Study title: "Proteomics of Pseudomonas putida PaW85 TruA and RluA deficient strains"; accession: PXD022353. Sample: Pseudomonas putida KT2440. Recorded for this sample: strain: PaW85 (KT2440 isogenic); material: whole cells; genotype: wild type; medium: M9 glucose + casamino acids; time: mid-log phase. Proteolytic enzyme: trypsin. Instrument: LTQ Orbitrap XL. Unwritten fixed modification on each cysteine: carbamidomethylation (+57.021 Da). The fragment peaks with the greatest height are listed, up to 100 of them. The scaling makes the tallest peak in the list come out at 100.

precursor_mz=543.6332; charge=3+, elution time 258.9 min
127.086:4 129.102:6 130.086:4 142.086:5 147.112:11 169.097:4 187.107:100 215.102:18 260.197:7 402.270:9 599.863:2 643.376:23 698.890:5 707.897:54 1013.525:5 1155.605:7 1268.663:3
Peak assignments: y1-H2O 129.10, y1-NH3 130.09, y1 147.11, a2 187.11, b2 215.10, y2 260.20, y4 402.27, y11(2+) 599.86, y12(2+) 643.38, y13-H2O(2+) 698.89, y13(2+) 707.90
Proposed peptides: {"DVESIIRDLADAALK": "45%", "DVESIIRDLADAAIK": "45%"}
Measured neutral mass: 1627.878 Da